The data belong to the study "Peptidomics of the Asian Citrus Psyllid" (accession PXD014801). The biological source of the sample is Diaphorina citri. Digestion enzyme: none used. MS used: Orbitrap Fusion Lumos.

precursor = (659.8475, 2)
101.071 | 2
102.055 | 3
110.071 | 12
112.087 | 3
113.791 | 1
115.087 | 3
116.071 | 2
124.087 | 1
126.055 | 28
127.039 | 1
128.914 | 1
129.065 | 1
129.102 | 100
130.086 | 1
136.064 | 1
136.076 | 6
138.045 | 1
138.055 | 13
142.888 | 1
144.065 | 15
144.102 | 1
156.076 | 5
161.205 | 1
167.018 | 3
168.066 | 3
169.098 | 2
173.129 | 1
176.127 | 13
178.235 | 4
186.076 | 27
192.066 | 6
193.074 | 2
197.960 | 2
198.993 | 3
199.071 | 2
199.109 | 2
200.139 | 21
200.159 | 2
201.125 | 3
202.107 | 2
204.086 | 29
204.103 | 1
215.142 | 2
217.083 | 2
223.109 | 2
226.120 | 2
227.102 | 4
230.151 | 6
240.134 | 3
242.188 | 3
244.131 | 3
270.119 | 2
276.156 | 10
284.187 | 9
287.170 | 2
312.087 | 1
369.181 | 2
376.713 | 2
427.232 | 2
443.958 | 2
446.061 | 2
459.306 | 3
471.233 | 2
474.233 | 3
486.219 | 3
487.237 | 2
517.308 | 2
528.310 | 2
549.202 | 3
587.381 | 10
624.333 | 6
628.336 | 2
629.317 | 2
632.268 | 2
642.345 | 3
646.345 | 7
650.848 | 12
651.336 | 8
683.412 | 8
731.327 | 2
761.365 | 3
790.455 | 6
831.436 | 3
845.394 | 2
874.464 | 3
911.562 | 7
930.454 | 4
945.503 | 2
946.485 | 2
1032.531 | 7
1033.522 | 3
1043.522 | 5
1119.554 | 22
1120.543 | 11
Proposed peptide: AKSSALDEQLKE (confidence 99%)
PTMs: none
Elemental formula: C55H95N15O22
Calculated mass: 1317.6776 Da
Precursor error: +2.1 ppm
Intensity explained: 23%
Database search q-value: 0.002
Protein's organism: Diaphorina citri
Precursor neutral mass: 1317.680 Da
Residues the ladder does not order: K11-E12
Peak assignments: y10 at 1119.554 | b2 at 200.139 | prec-H2O++ at 650.848 | y2 at 276.156 | prec-NH3++ at 651.336 | y9 at 1032.531 | y5 at 646.345 | y11++ at 624.333 | b10 at 1043.522 | b9 at 930.454 | y7 at 874.464 | y6 at 761.365 | imm(E) at 102.055 | int(LDEQ) at 486.219 | y8 at 945.503 | b3 at 287.170 | imm(Q) at 101.071 | y5-H2O at 628.336 | y5-NH3 at 629.317 | y4 at 517.308 | b5-H2O at 427.232